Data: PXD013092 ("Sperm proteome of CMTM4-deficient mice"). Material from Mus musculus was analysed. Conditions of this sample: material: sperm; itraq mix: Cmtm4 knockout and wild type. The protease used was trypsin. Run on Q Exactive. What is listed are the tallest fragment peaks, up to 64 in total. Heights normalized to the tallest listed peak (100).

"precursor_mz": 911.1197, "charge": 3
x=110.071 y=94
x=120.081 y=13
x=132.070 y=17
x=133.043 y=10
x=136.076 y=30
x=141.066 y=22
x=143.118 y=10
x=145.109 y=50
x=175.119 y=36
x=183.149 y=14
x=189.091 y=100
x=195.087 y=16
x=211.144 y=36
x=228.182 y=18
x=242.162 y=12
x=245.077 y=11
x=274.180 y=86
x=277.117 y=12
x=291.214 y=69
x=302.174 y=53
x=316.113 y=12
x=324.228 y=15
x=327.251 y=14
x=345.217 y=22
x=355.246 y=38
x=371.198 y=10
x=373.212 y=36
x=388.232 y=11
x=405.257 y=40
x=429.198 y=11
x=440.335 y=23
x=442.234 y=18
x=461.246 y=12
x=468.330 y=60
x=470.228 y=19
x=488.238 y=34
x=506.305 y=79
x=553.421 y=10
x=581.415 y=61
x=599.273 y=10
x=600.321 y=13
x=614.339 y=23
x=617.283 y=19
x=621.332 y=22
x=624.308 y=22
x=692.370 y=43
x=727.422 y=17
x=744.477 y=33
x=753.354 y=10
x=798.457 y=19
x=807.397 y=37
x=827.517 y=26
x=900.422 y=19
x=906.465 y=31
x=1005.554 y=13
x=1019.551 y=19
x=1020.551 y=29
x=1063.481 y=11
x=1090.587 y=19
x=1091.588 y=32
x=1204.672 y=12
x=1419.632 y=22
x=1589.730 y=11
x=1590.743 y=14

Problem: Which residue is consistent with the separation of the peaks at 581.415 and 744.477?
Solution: Gap: 163.062 | Match: tyrosine (Y) | Residue mass: 163.063

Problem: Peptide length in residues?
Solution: Residues: 22.

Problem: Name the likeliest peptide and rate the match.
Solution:
- (itraq4)-PLILYTC(cam)HGLGGNQYFEYSAQR - secure

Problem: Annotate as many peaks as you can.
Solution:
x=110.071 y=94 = imm. H
x=120.081 y=13 = imm. F
x=132.070 y=17 = ?
x=133.043 y=10 = imm. C(cam)
x=136.076 y=30 = imm. Y
x=141.066 y=22 = ?
x=143.118 y=10 = ?
x=145.109 y=50 = tag ion
x=175.119 y=36 = y1
x=183.149 y=14 = ?
x=189.091 y=100 = ?
x=195.087 y=16 = ?
x=211.144 y=36 = ?
x=228.182 y=18 = ?
x=242.162 y=12 = b1
x=245.077 y=11 = ?
x=274.180 y=86 = ?
x=277.117 y=12 = ?
x=291.214 y=69 = ?
x=302.174 y=53 = ?
x=316.113 y=12 = ?
x=324.228 y=15 = ?
x=327.251 y=14 = a2
x=345.217 y=22 = ?
x=355.246 y=38 = b2
x=371.198 y=10 = ?
x=373.212 y=36 = ?
x=388.232 y=11 = ?
x=405.257 y=40 = ?
x=429.198 y=11 = ?
x=440.335 y=23 = a3
x=442.234 y=18 = ?
x=461.246 y=12 = y4
x=468.330 y=60 = b3
x=470.228 y=19 = ?
x=488.238 y=34 = ?
x=506.305 y=79 = ?
x=553.421 y=10 = a4
x=581.415 y=61 = b4
x=599.273 y=10 = ?
x=600.321 y=13 = b9++
x=614.339 y=23 = ?
x=617.283 y=19 = ?
x=621.332 y=22 = ?
x=624.308 y=22 = y5
x=692.370 y=43 = ?
x=727.422 y=17 = ?
x=744.477 y=33 = b5
x=753.354 y=10 = y6
x=798.457 y=19 = ?
x=807.397 y=37 = ?
x=827.517 y=26 = b6-H2O
x=900.422 y=19 = y7
x=906.465 y=31 = ?
x=1005.554 y=13 = b7
x=1019.551 y=19 = ?
x=1020.551 y=29 = ?
x=1063.481 y=11 = y8
x=1090.587 y=19 = ?
x=1091.588 y=32 = ?
x=1204.672 y=12 = ?
x=1419.632 y=22 = y12
x=1589.730 y=11 = y14
x=1590.743 y=14 = y14 13C

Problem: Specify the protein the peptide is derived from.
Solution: Polypeptide N-acetylgalactosaminyltransferase 3 (Galnt3, P70419), residues 529 to 550.

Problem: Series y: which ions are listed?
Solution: y1, y4, y5, y6, y7, y8, y12 and y14.